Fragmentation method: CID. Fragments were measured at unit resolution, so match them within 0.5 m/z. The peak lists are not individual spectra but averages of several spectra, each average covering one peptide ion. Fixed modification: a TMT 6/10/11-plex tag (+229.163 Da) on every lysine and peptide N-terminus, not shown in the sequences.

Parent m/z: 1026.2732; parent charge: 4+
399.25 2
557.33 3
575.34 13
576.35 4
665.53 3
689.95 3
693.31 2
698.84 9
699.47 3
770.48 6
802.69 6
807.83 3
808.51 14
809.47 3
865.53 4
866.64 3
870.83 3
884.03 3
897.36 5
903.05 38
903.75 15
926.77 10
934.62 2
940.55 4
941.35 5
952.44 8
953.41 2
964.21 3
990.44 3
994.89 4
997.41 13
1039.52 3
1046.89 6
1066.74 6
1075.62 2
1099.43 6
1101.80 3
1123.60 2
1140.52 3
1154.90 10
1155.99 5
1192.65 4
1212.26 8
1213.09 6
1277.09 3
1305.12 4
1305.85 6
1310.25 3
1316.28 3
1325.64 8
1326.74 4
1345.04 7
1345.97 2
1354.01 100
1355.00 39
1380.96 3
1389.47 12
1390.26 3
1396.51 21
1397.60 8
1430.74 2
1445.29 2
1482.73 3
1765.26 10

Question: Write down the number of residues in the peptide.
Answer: Peptide length = 32 residues.

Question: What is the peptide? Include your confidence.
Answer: WNYDGSSTGQAPGEDSEVILYPQAIFKDPFRR
Confidence: 99%

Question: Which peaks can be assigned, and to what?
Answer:
575.34 → y4
689.95 → y9++
884.03 → y12++
940.55 → y13++
1154.90 → y17++
1212.26 → y18++
1305.12 → y20++
1354.01 → y21++
903.05 → y21+++
1389.47 → y22++
926.77 → y22+++
693.31 → b3
865.53 → b5
952.44 → b6
1039.52 → b7
1140.52 → b8
1325.64 → b10
1396.51 → b11
698.84 → b11++
941.35 → b16++
557.33 → y4-H2O
808.51 → b4 or y18+++
576.35 → y4 isotope
866.64 → b5 isotope
953.41 → b6 isotope
1326.74 → b10 isotope
1397.60 → b11 isotope

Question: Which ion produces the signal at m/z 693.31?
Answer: m/z 693.31 is b3: the first 3 residues (WNY), charge 1+.